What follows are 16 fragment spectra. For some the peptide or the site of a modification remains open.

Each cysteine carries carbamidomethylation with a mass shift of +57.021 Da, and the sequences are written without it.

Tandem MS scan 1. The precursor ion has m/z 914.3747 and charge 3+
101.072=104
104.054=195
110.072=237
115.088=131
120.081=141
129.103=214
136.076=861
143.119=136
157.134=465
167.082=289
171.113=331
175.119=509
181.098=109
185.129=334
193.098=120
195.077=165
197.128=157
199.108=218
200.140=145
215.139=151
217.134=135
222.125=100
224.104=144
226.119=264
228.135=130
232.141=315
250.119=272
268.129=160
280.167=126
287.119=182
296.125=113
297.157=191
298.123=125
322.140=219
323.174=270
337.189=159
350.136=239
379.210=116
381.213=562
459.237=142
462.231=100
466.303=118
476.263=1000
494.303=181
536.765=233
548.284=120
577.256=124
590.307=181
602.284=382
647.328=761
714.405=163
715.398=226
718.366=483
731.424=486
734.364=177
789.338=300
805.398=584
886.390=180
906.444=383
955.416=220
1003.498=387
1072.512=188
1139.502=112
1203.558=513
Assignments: none made
Top hit: no confident match

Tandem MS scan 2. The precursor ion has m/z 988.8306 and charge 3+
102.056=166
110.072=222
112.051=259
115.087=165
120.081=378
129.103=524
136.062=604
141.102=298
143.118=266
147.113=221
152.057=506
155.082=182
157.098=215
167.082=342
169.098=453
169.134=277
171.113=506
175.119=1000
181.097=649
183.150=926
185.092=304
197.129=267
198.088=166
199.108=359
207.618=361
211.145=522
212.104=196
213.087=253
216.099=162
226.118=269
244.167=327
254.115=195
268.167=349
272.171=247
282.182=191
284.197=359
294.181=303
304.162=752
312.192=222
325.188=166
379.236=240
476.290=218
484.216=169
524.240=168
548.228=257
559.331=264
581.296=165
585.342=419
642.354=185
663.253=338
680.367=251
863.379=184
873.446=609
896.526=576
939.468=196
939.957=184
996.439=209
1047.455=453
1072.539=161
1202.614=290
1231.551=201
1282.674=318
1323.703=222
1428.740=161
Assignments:
175.12 → y1+
185.09 → a2+
213.09 → b2+
581.30 → b6+
585.34 → y5+
680.37 → b7+
896.53 → y8+
Top hit: DPTPAVVPS[Phospho]NN[Deamidated]AVPIPSGTATPTLPVVDR at M+1
Match confidence: 20%
Next best: DPTPAVVPS[Phospho]N[Deamidated]NAVPIPSGTATPTLPVVDR at M+1 (prob. 15%); DPTPAVVPSNNAVPIPSGTAT[Phospho]PTLPVVDR at M+2 (prob. 15%); DPTPAVVPSNNAVPIPSGT[Phospho]ATPTLPVVDR at M+2 (prob. 5%)

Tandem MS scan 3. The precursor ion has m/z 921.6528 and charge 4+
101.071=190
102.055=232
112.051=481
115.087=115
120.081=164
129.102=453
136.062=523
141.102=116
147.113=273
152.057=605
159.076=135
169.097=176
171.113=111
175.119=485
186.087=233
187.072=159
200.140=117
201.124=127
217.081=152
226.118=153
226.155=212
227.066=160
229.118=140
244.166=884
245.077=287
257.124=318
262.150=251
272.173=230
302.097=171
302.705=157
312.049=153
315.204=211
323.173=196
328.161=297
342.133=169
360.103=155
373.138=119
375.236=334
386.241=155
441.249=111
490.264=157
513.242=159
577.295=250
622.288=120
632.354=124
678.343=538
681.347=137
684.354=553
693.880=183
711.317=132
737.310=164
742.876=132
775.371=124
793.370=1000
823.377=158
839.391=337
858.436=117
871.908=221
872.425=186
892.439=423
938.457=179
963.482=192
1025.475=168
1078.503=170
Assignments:
101.07 → immonium Q
102.06 → immonium E
175.12 → y1+
186.09 → b2+
257.12 → b3+
262.15 → y2+
323.17 → internal QPP
328.16 → b4+
360.10 → internal DED
375.24 → y3+
441.25 → b5+
490.26 → y4+
577.30 → y5+
678.34 → y6+
793.37 → y7+
892.44 → y8+
938.46 → b10-H3PO4+
963.48 → y9+
1078.50 → y10+
Top hit: ANAAITS[Phospho]PTEEQPPQSETAQVEDEDAVDTSDLSR at M+2
Match confidence: 60%
Next best: ANAAIT[Phospho]SPTEEQPPQSETAQVEDEDAVDTSDLSR at M+2 (prob. 5%); ANAAITSPT[Phospho]EEQPPQSETAQVEDEDAVDTSDLSR at M+2 (prob. 5%)
These differ only in where the modification sits.

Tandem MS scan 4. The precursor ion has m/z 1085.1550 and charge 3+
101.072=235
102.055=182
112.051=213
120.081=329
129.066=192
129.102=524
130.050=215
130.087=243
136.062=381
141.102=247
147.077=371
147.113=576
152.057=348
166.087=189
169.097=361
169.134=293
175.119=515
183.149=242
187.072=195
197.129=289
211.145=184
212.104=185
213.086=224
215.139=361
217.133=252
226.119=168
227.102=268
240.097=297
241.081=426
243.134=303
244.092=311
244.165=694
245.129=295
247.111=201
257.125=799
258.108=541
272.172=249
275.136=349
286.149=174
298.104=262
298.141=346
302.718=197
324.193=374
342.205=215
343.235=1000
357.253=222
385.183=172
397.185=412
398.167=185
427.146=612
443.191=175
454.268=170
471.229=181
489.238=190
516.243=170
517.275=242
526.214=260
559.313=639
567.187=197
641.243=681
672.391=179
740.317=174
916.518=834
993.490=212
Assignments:
101.07 → immonium Q
102.06 → a1+
120.08 → immonium F
129.10 → y1-H2O+
130.09 → y1-NH3+
147.11 → y1+
215.14 → a2+
243.13 → b2+
244.09 → internal ADG
258.11 → internal AAD
324.19 → b3-H2O+
342.21 → b3+
343.24 → y3+
397.19 → internal PNGQ
454.27 → y4-H2O+
471.23 → b4-H2O+
489.24 → b4+
559.31 → y5+
672.39 → y6+
916.52 → y8+
Top hit: EIVM[Oxidation]PNGQPLAGNGAADGDS[Phospho]DTEPFISEPVK at M+2
Match confidence: 45%
Next best: EIVM[Oxidation]PNGQPLAGNGAADGDSDT[Phospho]EPFISEPVK at M+2 (prob. 30%); EIVM[Oxidation]PNGQPLAGN[Deamidated]GAADGDS[Phospho]DTEPFISEPVK at M+1 (prob. 5%); EIVM[Oxidation]PN[Deamidated]GQPLAGNGAADGDS[Phospho]DTEPFISEPVK at M+1 (prob. 5%)

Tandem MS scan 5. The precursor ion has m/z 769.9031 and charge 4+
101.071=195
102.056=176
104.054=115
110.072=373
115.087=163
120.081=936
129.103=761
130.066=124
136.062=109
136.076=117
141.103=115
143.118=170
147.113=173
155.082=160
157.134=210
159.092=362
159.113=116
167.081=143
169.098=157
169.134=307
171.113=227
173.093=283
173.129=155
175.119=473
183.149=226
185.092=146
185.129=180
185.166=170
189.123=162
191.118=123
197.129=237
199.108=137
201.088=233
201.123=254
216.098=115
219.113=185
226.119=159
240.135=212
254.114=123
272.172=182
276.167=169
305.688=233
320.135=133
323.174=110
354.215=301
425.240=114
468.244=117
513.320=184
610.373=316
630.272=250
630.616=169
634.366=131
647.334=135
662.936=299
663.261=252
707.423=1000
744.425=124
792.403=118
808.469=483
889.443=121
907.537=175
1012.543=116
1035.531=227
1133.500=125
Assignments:
101.07 → immonium Q
102.06 → immonium E
175.12 → y1+
305.69 → y5++
323.17 → internal PPQ
354.22 → y6++
425.24 → internal PVVE
468.24 → internal PVPSS
513.32 → y4+
610.37 → y5+
634.37 → internal PRPSPV
707.42 → y6+
808.47 → y7+
907.54 → y8+
1035.53 → b11-H3PO4+
1133.50 → b11+
Top hit: GSTSS[Phospho]PRPSPVPSSPVVELGGLVTPPPQIR at M+1
Match confidence: 20%
Next best: GSTSSPRPS[Phospho]PVPSSPVVELGGLVTPPPQIR at M+1 (prob. 20%); GS[Phospho]TSSPRPSPVPSSPVVELGGLVTPPPQIR at M+1 (prob. 5%); GSTS[Phospho]SPRPSPVPSSPVVELGGLVTPPPQIR at M+1 (prob. 5%)
These differ only in where the modification sits.

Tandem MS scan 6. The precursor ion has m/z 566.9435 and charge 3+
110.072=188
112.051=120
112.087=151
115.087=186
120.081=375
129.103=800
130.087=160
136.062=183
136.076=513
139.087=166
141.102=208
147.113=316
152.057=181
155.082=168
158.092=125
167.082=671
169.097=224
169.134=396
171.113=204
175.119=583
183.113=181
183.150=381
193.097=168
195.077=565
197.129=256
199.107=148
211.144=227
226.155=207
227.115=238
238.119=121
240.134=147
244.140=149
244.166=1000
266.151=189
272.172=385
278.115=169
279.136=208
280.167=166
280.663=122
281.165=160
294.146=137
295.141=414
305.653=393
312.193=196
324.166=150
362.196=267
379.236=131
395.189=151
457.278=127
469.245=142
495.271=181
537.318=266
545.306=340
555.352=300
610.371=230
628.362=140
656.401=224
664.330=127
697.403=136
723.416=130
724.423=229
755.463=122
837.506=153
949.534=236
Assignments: none made
Top hit: none found

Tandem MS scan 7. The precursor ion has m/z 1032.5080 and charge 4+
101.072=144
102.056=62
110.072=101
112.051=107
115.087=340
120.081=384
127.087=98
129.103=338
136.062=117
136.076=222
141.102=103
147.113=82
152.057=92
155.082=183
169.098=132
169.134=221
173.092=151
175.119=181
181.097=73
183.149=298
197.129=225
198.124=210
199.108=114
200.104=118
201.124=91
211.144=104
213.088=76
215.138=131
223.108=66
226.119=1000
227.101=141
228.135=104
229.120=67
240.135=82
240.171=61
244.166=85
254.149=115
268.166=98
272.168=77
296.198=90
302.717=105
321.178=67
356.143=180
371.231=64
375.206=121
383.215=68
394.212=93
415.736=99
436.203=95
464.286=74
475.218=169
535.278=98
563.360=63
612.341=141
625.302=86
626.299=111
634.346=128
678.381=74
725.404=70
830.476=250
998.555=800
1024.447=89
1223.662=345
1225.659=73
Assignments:
101.07 → immonium Q
102.06 → immonium E
129.10 → y1-H2O+
136.08 → immonium Y
147.11 → y1+
268.17 → internal LGP
296.20 → internal PVV
321.18 → y3+
371.23 → b3+
394.21 → internal PQPA
415.74 → y8++
436.20 → y4+
464.29 → internal PAPVV
475.22 → internal PVYD
535.28 → y5+
563.36 → internal PAPVVV
612.34 → y12++
634.35 → y6+
830.48 → y8+
998.56 → y10+
1024.45 → b17++
1223.66 → y12+
Top hit: LKELQGDEKEDT[Phospho]PEPEEPVYDLGPLPQPAPVVVDSSK at M+2
Match confidence: 85%
Next best: none close

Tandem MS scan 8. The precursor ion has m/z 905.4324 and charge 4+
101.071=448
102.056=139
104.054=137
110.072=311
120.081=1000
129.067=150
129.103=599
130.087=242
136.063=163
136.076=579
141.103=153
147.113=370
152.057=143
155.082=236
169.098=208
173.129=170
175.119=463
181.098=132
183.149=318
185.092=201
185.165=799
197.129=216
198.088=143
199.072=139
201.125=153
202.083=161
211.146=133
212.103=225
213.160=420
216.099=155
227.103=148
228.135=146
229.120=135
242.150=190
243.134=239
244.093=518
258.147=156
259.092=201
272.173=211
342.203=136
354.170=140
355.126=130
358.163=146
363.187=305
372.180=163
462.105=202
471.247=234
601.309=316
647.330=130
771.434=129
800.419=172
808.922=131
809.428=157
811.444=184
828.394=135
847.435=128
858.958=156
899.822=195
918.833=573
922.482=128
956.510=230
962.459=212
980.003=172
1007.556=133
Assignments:
101.07 → immonium Q
102.06 → immonium E
104.05 → immonium M
129.10 → y1-H2O+
130.09 → y1-NH3+
136.08 → immonium Y
147.11 → y1+
185.17 → a2+
213.16 → b2+
258.15 → y2-H2O+
342.20 → b3+
358.16 → internal VEE
363.19 → y3+
372.18 → internal EEL
471.25 → b4+
808.92 → y14-H3PO4++
809.43 → y14-H3PO4++ M+1
828.39 → b7+
922.48 → y16-H3PO4++
980.00 → y17-H3PO4++
Top hit: LVEELEDQLQSNYDQVQITSNRLS[Phospho]MLQSEK at M+1
Match confidence: 40%
Next best: LVEELEDQLQSNYDQVQIT[Phospho]SNRLSMLQSEK at M+1 (prob. 25%); LVEELEDQLQSNYDQVQITS[Phospho]NRLSMLQSEK at M+1 (prob. 15%)
These differ only in where the modification sits.

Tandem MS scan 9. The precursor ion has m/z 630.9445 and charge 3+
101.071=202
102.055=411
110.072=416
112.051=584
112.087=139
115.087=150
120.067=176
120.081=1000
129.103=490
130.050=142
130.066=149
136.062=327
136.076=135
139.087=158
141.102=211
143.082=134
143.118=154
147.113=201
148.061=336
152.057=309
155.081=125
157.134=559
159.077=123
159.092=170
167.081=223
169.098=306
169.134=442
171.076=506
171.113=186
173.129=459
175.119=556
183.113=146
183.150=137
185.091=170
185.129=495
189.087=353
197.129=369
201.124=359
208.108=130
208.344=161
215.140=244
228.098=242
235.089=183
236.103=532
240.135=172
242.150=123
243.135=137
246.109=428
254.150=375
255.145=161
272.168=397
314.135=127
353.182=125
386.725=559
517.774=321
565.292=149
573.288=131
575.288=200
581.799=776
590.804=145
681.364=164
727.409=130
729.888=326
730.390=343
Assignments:
112.09 → immonium R-NH3
120.08 → immonium F
167.08 → b2-H3PO4+
175.12 → y1+
386.73 → y7++
517.77 → y9++
575.29 → y10++
681.36 → y12++
729.89 → y13++
730.39 → y13++ M+1
Top hit: S[Phospho]PS[Phospho]PVIDFDGLSRPSR at M+1
Match confidence: 85%
Next best: none close

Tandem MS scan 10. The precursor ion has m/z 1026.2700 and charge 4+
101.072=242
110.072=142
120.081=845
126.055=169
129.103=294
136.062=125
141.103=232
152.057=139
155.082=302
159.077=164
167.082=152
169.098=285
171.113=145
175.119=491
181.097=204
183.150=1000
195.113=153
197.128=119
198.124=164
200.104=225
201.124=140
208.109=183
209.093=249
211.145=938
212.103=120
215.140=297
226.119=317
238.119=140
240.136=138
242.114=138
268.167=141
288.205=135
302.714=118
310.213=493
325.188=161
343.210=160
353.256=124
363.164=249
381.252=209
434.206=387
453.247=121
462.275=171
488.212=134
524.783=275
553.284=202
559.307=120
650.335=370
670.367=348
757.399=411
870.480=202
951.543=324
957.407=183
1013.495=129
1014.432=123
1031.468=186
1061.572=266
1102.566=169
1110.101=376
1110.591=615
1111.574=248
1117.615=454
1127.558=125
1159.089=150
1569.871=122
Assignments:
101.07 → a1+
110.07 → immonium H
120.08 → immonium F
175.12 → y1+
195.11 → y5+++
198.12 → a2+
208.11 → b2-H2O+
209.09 → b2-NH3+
226.12 → b2+
268.17 → internal VAP
288.21 → y2+
310.21 → internal PIV
325.19 → internal PIN
363.16 → b4-NH3+
381.25 → internal PIVA
434.21 → b5-NH3+
453.25 → internal PINQ
462.28 → internal PPPGL
553.28 → internal PPGLGM
559.31 → y11-H3PO4++
670.37 → y6+
951.54 → y9+
957.41 → b9-NH3+
1013.50 → y19++
1014.43 → b10-NH3+
1031.47 → b10+
1061.57 → y21-H3PO4++
1110.10 → y22-H3PO4++
1117.62 → y11-H3PO4+
1159.09 → y22++
1569.87 → y15-H3PO4+
Top hit: QPPGAFDNFGLTGTPIVAPPPGLGMPINQPS[Phospho]PAISHASLR at M+2
Match confidence: 90%
Next best: none close

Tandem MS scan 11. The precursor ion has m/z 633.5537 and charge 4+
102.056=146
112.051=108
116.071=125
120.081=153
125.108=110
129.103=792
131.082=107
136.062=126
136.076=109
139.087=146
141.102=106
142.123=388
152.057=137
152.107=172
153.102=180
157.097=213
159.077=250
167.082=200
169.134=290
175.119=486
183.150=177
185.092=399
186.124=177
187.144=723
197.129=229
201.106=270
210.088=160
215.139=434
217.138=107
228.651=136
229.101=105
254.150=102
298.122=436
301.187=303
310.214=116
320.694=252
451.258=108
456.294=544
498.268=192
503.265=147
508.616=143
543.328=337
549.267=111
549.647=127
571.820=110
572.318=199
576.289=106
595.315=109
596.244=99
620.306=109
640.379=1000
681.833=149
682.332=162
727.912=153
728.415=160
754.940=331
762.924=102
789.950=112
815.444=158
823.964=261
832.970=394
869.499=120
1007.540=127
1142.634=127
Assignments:
136.08 → immonium Y
175.12 → y1+
187.14 → a2+
197.13 → b2-H2O+
215.14 → b2+
228.65 → y4++
254.15 → b3-H2O+
320.69 → y6++
456.29 → y4+
503.27 → internal PGYGK
543.33 → y5+
571.82 → y11++
572.32 → y11++ M+1
640.38 → y6+
754.94 → y14++
832.97 → y16-H3PO4++
1142.63 → y11+
Top hit: LTGTS[Phospho]PMSS[Phospho]PIRPGYGKPSPLAR at M+1
Match confidence: 65%
Next best: LTGTS[Phospho]PMS[Phospho]SPIRPGYGKPSPLAR at M+1 (prob. 10%); LTGT[Phospho]SPMSS[Phospho]PIRPGYGKPSPLAR at M+1 (prob. 5%)
These differ only in where the modification sits.

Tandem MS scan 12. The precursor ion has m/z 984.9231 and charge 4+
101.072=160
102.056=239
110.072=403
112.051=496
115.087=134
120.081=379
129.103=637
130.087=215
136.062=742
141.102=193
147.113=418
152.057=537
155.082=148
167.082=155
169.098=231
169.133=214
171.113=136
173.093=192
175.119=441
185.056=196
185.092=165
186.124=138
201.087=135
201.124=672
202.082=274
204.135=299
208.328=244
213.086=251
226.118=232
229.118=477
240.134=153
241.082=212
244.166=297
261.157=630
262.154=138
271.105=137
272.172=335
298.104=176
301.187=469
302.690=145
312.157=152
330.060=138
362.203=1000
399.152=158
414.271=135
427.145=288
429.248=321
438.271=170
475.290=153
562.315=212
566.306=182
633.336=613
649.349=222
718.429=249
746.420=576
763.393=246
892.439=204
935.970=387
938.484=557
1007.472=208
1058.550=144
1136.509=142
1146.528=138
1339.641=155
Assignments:
101.07 → immonium Q
102.06 → immonium E
110.07 → immonium H
120.08 → immonium F
129.10 → y1-H2O+
130.09 → y1-NH3+
147.11 → y1+
185.06 → b2-NH3+
202.08 → b2+
271.11 → b3-H3PO4+
429.25 → y4+
566.31 → y5+
938.48 → y8+
1339.64 → y12+
Top hit: SNS[Phospho]NDS[Phospho]TGIARPVDAPAASNASSHEAQSDPQFHGPQK at M+1
Match confidence: 5%
Next best: SNS[Phospho]NDSTGIARPVDAPAASNAS[Phospho]SHEAQSDPQFHGPQK at M+1 (prob. 5%); SNS[Phospho]NDSTGIARPVDAPAAS[Phospho]NASSHEAQSDPQFHGPQK at M+1 (prob. 5%); SNS[Phospho]NDSTGIARPVDAPAASNASS[Phospho]HEAQSDPQFHGPQK at M+1 (prob. 5%)
These differ only in where the modification sits.

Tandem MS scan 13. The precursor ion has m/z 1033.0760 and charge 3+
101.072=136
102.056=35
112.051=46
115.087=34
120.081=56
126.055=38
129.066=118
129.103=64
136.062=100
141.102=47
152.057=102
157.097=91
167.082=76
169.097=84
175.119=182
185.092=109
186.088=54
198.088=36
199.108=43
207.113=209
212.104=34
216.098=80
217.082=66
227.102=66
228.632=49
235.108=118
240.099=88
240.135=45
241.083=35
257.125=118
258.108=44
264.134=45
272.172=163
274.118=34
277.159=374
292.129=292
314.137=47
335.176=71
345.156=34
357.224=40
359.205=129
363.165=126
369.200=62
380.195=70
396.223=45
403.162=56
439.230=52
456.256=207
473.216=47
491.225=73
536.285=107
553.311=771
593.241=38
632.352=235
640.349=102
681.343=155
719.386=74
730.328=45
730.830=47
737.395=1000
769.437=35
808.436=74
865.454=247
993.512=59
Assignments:
101.07 → immonium Q
102.06 → immonium E
120.08 → immonium F
129.07 → internal GA
141.10 → internal AP-CO
157.10 → internal PS-CO
167.08 → internal PS-H2O
169.10 → internal AP
175.12 → y1+
185.09 → internal PS
186.09 → internal QG
199.11 → internal PE-CO
207.11 → a2+
217.08 → internal ES
227.10 → internal PE
228.63 → y4++
235.11 → b2+
240.10 → internal EQ-H2O
257.13 → internal GAQ
258.11 → internal EQ
264.13 → a3+
274.12 → b3-H2O+
277.16 → y5++
292.13 → b3+
314.14 → internal PES
345.16 → b4-H2O+
359.21 → y3+
363.17 → b4+
369.20 → y7++
403.16 → internal ESW
439.23 → y4-NH3+
456.26 → y4+
473.22 → b5-H2O+
491.23 → b5+
536.29 → y5-NH3+
553.31 → y5+
640.35 → y6+
719.39 → y7-H2O+
737.40 → y7+
808.44 → y8+
865.45 → y9+
993.51 → y10+
Top hit: SFGAQPESWEDDNNS[Phospho]DDEQGAPSPPPSR at M+1
Match confidence: 45%
Next best: SFGAQPES[Phospho]WEDDNNSDDEQGAPSPPPSR at M+1 (prob. 40%)
These differ only in where the modification sits.

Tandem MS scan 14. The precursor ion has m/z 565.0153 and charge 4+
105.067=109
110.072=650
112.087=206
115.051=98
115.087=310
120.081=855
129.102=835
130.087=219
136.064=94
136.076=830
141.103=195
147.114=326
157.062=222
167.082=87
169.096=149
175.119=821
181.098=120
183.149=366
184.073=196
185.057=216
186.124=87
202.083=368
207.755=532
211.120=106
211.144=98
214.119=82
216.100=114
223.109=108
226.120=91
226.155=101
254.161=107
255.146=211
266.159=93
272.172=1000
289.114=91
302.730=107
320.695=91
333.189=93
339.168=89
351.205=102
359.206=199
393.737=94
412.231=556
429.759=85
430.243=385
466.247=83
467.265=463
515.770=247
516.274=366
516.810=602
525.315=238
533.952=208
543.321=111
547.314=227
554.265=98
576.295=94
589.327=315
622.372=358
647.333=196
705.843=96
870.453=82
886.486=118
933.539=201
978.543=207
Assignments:
110.07 → immonium H
112.09 → immonium R-NH3
120.08 → immonium F
136.08 → immonium Y
175.12 → y1+
183.15 → internal PL-CO
184.07 → b2-H2O+
185.06 → b2-NH3+
202.08 → b2+
211.14 → internal PL
216.10 → internal SQ
226.16 → internal KP
254.16 → y2-H2O+
255.15 → y2-NH3+
266.16 → internal HK
272.17 → y2+
289.11 → b3+
412.23 → y4-H3PO4+
525.32 → y5-H3PO4+
622.37 → y6-H3PO4+
978.54 → y10-H3PO4+
Top hit: SNSQSYFTHKPTGTPLAS[Phospho]PR at M+1
Match confidence: 35%
Next best: SNSQSYFTHKPTGT[Phospho]PLASPR at M+1 (prob. 30%); SNSQSYFTHKPT[Phospho]GTPLASPR at M+1 (prob. 10%); SNSQS[Phospho]YFTHKPTGTPLASPR at M+1 (prob. 10%)
These differ only in where the modification sits.

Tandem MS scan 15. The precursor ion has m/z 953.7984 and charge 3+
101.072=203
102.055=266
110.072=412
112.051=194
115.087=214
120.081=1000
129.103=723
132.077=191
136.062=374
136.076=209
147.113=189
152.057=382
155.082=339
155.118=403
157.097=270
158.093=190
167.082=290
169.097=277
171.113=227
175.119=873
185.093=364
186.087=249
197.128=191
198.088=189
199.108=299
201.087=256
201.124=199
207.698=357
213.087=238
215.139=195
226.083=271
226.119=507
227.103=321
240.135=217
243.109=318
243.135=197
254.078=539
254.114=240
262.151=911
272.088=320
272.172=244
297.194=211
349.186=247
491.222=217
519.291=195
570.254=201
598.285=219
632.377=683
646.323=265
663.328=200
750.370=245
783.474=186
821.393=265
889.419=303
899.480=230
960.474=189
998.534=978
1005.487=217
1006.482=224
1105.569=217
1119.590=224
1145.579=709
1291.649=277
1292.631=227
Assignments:
120.08 → immonium F
129.10 → y1-H2O+
147.11 → y1+
169.10 → b2-NH3+
570.25 → b13-H2O++
663.33 → y7+
750.37 → y8+
821.39 → y9+
1145.58 → y13+
Top hit: KGT[Phospho]GGFGLGASGSALGGASVPGAVASDISGSGK at M+2
Match confidence: 20%
Next best: KGTGGFGLGASGS[Phospho]ALGGASVPGAVASDISGSGK at M+2 (prob. 15%); KGTGGFGLGAS[Phospho]GSALGGASVPGAVASDISGSGK at M+2 (prob. 10%); KGTGGFGLGASGSALGGAS[Phospho]VPGAVASDISGSGK at M+2 (prob. 10%)
These differ only in where the modification sits.

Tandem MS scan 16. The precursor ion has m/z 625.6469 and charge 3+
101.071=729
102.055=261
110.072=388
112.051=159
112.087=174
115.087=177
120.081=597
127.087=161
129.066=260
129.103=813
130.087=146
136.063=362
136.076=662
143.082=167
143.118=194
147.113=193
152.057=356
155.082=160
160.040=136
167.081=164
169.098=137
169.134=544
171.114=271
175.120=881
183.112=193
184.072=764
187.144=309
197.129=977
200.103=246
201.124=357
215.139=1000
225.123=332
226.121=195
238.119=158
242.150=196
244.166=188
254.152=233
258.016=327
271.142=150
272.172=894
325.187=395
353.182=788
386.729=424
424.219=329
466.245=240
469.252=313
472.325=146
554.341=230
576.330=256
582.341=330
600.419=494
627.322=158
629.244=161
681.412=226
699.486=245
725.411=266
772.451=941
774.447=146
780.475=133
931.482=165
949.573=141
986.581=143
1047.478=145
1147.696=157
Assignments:
101.07 → immonium Q
112.09 → immonium R-NH3
129.10 → y1-H2O+
130.09 → y1-NH3+
136.08 → immonium Y
147.11 → y1+
184.07 → b3-H3PO4+
600.42 → y5+
629.24 → b7-H3PO4+
699.49 → y6+
949.57 → y8+
1147.70 → y10+
Top hit: S[Phospho]GGTTDQPTSYVALLRK at M+1
Match confidence: 60%
Next best: SGGT[Phospho]TDQPTSYVALLRK at M+1 (prob. 15%); SGGTT[Phospho]DQPTSYVALLRK at M+1 (prob. 10%)
These differ only in where the modification sits.

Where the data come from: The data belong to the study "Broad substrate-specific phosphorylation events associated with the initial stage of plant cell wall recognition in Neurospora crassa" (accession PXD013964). The sample was taken from Neurospora crassa. Digestion enzyme: trypsin. The data come from Q Exactive.